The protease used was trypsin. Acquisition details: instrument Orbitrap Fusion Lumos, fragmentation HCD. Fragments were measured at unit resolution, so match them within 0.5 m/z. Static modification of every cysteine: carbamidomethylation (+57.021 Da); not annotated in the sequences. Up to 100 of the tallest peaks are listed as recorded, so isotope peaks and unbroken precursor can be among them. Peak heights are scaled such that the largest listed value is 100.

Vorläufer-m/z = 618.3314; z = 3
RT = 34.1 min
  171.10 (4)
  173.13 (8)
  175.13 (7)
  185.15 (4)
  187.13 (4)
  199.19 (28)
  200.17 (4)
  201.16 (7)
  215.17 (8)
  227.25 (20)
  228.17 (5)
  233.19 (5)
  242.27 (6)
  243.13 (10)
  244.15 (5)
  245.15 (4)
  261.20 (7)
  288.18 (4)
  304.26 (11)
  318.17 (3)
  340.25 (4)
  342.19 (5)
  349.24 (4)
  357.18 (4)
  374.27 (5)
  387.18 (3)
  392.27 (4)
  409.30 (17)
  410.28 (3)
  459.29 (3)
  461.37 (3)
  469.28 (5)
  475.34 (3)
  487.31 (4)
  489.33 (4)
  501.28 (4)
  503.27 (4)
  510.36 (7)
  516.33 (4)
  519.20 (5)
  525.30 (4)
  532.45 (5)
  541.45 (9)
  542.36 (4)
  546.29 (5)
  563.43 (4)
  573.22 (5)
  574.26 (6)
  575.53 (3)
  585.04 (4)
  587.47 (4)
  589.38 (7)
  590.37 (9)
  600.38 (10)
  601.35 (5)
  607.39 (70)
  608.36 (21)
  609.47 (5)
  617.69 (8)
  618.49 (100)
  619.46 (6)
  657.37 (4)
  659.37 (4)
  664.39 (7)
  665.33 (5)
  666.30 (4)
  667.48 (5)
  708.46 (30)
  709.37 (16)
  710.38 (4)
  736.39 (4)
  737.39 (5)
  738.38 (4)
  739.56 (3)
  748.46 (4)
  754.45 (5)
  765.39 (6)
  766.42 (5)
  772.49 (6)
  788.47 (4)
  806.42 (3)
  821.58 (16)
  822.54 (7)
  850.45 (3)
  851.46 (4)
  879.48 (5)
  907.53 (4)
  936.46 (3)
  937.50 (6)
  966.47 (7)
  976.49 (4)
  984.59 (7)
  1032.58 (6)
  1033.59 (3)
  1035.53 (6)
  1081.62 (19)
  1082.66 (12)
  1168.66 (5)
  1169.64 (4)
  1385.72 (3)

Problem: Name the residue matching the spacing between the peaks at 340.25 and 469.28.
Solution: It works out to 129.03, which fits glutamate (E) (residue mass 129.04).

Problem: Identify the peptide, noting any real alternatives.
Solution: LLIETDSPYLTPTPHR (almost certain, 99%)

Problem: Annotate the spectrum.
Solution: [(175.13, "y1"), (199.19, "a2"), (227.25, "b2"), (304.26, "y5^2"), (340.25, "b3"), (392.27, "y3-NH3"), (409.30, "y3"), (410.28, "y3 M+1"), (469.28, "b4"), (510.36, "y4"), (541.45, "y9^2"), (585.04, "y10^2"), (589.38, "y5-H2O"), (590.37, "y5-NH3"), (607.39, "y5"), (608.36, "y5 M+1"), (667.48, "b6-H2O"), (708.46, "y6"), (709.37, "y6 M+1"), (754.45, "b7-H2O"), (772.49, "b7"), (821.58, "y7"), (822.54, "y7 M+1"), (851.46, "b8-H2O"), (984.59, "y8"), (1032.58, "b9"), (1033.59, "b9 M+1"), (1081.62, "y9"), (1082.66, "y9 M+1"), (1168.66, "y10"), (1169.64, "y10 M+1")]

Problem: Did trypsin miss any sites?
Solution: None present.

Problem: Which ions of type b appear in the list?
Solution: b2, b3, b4, b7 and b9.